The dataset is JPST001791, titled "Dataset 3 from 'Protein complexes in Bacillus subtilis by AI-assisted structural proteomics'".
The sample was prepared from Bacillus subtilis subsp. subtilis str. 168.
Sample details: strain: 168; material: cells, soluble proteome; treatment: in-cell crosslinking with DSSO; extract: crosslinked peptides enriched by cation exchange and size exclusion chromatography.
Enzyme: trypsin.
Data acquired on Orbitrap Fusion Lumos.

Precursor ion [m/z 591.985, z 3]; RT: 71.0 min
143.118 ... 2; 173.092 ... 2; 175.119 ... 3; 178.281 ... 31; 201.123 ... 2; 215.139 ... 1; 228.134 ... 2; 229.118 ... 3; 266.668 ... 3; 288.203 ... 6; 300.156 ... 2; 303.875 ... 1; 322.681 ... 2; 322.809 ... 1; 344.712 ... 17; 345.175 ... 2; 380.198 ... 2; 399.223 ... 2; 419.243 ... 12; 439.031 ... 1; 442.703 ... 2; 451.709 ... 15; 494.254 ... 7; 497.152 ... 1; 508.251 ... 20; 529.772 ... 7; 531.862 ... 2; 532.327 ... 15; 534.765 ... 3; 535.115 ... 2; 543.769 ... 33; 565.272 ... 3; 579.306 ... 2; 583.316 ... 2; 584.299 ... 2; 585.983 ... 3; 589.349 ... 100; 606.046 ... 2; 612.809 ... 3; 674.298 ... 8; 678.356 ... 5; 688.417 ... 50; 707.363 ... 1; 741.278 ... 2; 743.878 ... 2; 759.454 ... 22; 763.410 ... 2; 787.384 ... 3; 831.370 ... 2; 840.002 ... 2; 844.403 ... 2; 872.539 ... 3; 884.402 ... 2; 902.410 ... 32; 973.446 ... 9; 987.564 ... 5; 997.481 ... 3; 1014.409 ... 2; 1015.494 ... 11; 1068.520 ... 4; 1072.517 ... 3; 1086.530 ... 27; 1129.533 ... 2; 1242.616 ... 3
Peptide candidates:
- ATKEDEIDLAVGIMLR [0.99]
Chemical formula: C76H132N20O26S
Calculated mass: 1772.9342 Da
Matched intensity: 82%
Cleavages seen: 11 of 15
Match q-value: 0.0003
From protein: Pyrimidine-nucleoside phosphorylase (pdp, P39142)
Species: Bacillus subtilis
Precursor neutral mass: 1772.933 Da
Assigned peaks: 173.092 = b2, 175.119 = y1, 201.123 = internal-ID-CO, 228.134 = internal-AVG, 229.118 = internal-ID, 266.668 = y4^2, 288.203 = y2, 300.156 = internal-DLA, 344.712 = y6^2, 399.223 = internal-DLAV, 419.243 = y3, 442.703 = b8-H2O^2, 451.709 = b8^2, 508.251 = b9^2, 532.327 = y4, 534.765 = b10-H2O^2, 543.769 = b10^2, 584.299 = b11-H2O^2, 585.983 = prec-H2O^3, 589.349 = y5, 612.809 = b12-H2O^2, 674.298 = b6, 678.356 = b13^2, 688.417 = y6, 743.878 = b14^2, 759.454 = y7, 787.384 = b7, 872.539 = y8, 884.402 = b8-H2O, 902.410 = b8, 987.564 = y9, 997.481 = b9-H2O, 1015.494 = b9, 1068.520 = b10-H2O, 1086.530 = b10, 1242.616 = b12